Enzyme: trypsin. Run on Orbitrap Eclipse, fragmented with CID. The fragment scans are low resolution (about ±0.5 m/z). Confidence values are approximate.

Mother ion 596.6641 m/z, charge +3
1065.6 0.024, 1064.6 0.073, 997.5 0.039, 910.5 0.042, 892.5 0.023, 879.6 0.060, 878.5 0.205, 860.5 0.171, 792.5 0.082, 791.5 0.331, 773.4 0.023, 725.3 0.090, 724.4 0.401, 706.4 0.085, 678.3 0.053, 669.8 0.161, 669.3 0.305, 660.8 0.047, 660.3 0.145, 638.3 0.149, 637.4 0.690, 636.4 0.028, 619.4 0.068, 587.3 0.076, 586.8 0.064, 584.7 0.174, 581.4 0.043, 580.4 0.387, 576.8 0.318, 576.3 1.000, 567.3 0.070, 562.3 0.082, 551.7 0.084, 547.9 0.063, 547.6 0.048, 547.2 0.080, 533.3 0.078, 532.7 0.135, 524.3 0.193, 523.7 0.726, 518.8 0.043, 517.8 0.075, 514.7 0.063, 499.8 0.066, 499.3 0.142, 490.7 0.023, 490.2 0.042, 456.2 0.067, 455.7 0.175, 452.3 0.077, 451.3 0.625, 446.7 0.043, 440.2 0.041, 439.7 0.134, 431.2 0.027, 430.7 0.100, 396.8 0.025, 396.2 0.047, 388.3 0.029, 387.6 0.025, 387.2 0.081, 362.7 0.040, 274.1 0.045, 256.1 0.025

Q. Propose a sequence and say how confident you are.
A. (tmtpro)-GTGASISWSGEK(tmtpro)
Probability: 99%

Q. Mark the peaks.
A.
mz,ion
362.7,y4++
387.2,b6-H2O++
396.2,b6++
430.7,b7-H2O++
439.7,b7++
451.3,y1+
452.3,y1+ iso1
455.7,y5++
499.3,y6++
523.7,b8-H2O++
532.7,b8++
562.3,y2-H2O+
567.3,b9-H2O++
576.3,b9++
580.4,y2+
581.4,y2+ iso1
619.4,y3-H2O+
637.4,y3+
638.3,y3+ iso1
660.3,b11-H2O++ or b5-H2O+
669.3,b11++
678.3,b5+
706.4,y4-H2O+
724.4,y4+
725.3,y4+ iso1
773.4,b6-H2O+
791.5,b6+
792.5,b6+ iso1
860.5,b7-H2O+
878.5,b7+
879.6,b7+ iso1
892.5,y5-H2O+
910.5,y5+
997.5,y6+
1064.6,b8+
1065.6,b8+ iso1

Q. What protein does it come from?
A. Nucleotide-binding protein KY5_4764c (KY5_4764c, A0A291QDT6), residues 36 to 47.

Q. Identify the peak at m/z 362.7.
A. The m/z 362.7 peak is y4++, meaning the last 4 residues (SGEK), charge 2+.